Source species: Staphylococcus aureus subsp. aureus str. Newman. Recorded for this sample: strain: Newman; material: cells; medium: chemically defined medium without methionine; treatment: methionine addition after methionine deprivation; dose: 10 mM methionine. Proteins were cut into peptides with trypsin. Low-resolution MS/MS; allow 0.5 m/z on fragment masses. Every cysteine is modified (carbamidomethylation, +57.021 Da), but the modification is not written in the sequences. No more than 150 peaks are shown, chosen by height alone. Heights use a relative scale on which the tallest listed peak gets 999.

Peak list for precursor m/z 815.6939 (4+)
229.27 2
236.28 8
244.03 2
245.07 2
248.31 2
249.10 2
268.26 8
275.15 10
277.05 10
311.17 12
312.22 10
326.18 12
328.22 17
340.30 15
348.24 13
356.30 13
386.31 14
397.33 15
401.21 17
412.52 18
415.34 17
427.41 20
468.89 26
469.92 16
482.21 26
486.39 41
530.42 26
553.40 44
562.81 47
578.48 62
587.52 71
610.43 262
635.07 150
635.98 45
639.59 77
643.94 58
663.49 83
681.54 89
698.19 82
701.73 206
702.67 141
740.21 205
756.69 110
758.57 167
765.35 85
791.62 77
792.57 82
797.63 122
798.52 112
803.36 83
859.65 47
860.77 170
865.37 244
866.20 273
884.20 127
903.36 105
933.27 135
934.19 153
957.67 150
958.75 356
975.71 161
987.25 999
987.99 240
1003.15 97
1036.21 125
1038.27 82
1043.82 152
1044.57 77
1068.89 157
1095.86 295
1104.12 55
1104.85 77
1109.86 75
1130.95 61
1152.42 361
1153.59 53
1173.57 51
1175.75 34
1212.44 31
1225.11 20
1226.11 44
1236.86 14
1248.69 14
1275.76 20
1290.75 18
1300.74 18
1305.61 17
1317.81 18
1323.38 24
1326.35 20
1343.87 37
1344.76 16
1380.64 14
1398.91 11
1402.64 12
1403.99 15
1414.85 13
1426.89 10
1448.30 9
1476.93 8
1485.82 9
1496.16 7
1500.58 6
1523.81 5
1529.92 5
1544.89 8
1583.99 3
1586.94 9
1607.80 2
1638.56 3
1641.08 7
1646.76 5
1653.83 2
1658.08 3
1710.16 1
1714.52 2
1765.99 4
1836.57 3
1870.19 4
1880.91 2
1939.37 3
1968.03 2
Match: K[+8.0142]TYPEITLVAGNVATAEATK[+8.0142]DLFEAGADIVK[+8.0142] (prob. 0.99)
Chemical formula: C127[13C]18H235N29[15N]6O48 | Error: +0.5 ppm | Explained intensity: 34% | Cleavages seen: 14 of 30 | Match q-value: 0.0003 | Protein match: Inosine-5'-monophosphate dehydrogenase (guaB, P65169) | Position in protein: 268-298 | Protein's organism: Staphylococcus aureus | Observed mass: 3258.746 Da
Assigned peaks: 1152.42 is b22(2+), 1095.86 is b21(2+), 610.43 is y6, 740.21 is b6, 860.77 is b24(3+), 1068.89 is y21(2+), 957.67 is y9, 884.20 is b17(2+), 1036.21 is b30(3+) or y30-H2O(3+), 903.36 is b26(3+), 1003.15 is b29(3+), 681.54 is y7, 663.49 is y7-H2O, 803.36 is y15-H2O(2+) or y15-NH3(2+), 792.57 is y8-H2O, 1038.27 is b20(2+), 698.19 is b13(2+), 1104.12 is y22(2+), 562.81 is b10(2+), 1226.11 is b23(2+), 553.40 is y5, 482.21 is y4